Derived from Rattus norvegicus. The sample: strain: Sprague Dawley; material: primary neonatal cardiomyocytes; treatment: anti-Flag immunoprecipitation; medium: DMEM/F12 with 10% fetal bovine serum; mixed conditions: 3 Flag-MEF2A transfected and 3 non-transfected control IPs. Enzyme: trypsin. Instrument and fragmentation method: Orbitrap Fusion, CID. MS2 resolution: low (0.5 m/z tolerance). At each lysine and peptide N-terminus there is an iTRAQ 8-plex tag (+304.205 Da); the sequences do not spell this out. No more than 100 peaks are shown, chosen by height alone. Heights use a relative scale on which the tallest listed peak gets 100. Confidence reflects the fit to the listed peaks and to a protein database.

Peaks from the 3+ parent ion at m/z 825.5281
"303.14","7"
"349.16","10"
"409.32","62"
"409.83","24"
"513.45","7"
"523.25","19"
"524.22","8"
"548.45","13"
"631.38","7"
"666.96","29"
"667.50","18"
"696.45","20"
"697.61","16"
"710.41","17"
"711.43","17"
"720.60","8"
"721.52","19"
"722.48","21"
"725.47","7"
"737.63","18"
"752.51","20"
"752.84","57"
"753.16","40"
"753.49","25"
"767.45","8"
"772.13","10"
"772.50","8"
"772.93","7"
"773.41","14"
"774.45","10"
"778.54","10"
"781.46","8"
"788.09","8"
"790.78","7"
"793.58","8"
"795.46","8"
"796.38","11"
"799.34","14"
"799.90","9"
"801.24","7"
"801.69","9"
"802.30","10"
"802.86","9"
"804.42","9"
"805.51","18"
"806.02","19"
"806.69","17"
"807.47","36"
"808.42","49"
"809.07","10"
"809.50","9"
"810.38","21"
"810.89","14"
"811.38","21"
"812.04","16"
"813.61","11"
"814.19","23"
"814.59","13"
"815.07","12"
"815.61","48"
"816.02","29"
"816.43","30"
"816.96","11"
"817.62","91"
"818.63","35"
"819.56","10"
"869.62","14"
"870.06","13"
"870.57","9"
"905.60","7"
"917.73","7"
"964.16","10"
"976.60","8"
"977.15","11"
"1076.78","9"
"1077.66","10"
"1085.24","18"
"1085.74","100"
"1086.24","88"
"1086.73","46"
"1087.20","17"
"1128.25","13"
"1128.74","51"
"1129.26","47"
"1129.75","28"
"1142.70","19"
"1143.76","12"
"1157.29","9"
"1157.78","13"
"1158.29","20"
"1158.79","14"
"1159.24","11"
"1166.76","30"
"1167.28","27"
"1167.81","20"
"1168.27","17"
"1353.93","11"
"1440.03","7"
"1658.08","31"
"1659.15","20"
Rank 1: KYKPLDLRPK
Est. probability: 90%
Modifications: only the fixed ones
Calculated mass: 2473.5819 Da
Error: -7.9 ppm
Cleavages seen: 7 of 9
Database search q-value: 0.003
Order not fixed by the main ion series: L7-R8, P9-K10
Labelled peaks: 409.32 y_4(2+), 523.25 y_6(2+), 548.45 y_2, 666.96 b_3(2+), 737.63 b_1, 772.13 b_5(2+), 788.09 y_8(2+), 817.62 y_4, 818.63 y_4+i, 869.62 y_9(2+), 964.16 b_8(2+), 1142.70 y_7, 1143.76 y_7+i, 1658.08 b_6, 1659.15 b_6+i